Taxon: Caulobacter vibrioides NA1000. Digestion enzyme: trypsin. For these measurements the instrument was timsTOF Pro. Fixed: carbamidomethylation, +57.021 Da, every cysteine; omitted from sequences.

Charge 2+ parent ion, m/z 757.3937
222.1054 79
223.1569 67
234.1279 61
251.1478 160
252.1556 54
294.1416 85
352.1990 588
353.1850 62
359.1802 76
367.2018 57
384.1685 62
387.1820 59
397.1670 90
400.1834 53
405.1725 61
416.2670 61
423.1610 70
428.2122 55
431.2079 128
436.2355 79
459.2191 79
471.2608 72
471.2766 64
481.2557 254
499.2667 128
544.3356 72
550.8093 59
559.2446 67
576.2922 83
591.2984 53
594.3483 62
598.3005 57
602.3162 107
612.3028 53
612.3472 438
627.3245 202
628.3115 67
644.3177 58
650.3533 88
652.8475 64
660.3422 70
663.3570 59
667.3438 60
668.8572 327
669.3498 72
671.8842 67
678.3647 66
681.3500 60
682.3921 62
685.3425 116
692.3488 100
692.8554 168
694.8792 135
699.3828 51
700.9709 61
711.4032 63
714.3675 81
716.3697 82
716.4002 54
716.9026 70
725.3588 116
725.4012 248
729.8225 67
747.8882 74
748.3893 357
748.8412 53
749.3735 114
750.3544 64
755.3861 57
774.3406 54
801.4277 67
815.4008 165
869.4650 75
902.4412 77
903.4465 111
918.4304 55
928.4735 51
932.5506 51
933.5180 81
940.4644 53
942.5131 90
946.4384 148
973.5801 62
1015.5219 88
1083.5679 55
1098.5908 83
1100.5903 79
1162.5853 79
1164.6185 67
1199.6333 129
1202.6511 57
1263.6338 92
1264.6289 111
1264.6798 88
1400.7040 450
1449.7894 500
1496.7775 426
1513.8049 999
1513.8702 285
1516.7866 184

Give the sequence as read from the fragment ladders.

The neutral mass calculated from the precursor m/z 757.3937 and charge 2+ is 1512.773 Da.

y ladder, read from the C-terminal end, beginning with water plus a proton (19.018):
y ion 431.2079: +412.1901 = residues left unassigned
y ion 627.3245: +196.1166 = a gap, perhaps P + V
y ion 714.3675: +87.0430 = S
y ion 815.4008: +101.0333 = T
y ion 902.4412: +87.0404 = S
y ion 1015.5219: +113.0807 = L/I
y ion 1162.5853: +147.0634 = F
y ion 1263.6338: +101.0485 = T
y ion 1400.7040: +137.0702 = H
Gap from the last y ion to MH+: 113.08 = L/I

b series read N-terminus first; origin at a proton (1.007):
b2 251.1478: +250.1405 = a gap, perhaps H + L/I
b3 352.1990: +101.0512 = T
b4 499.2667: +147.0677 = F
b5 612.3472: +113.0805 = L/I
b6 699.3828: +87.0356 = S
b ion 1083.5679: +384.1851 = residues left unassigned
Step from the last b ion to MH+ less water: 412.20 = residues left unassigned

Sequence with mass gaps: LHTFLSTS{196.1166}{412.1901}. Any L could be I.

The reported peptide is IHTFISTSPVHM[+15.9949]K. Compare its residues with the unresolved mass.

196.1166: PV, 196.121 by calculation
412.1901: HM[+15.9949]K, 412.189 by calculation
The peptide's calculated mass is 1512.776 Da.

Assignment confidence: confident, 99%
Peak assignments:
ion	m/z
a2	223.1569
b2	251.1478
b3	352.1990
int. VHM[+15.9949]	384.1685
y3	431.2079
b4-H2O	481.2557
b4	499.2667
b5-H2O	594.3483
b5	612.3472
y5	627.3245
y12-NH3++	692.3488
y12-NH3++ iso1	692.8554
b6	699.3828
y6	714.3675
precursor-H2O++	748.3893
y7	815.4008
b8-H2O	869.4650
y8	902.4412
y9	1015.5219
b10	1083.5679
y10-CH4SO	1098.5908
y10	1162.5853
y11-CH4SO	1199.6333
b11-H2O	1202.6511
y11	1263.6338
y11 iso1	1264.6289
y12	1400.7040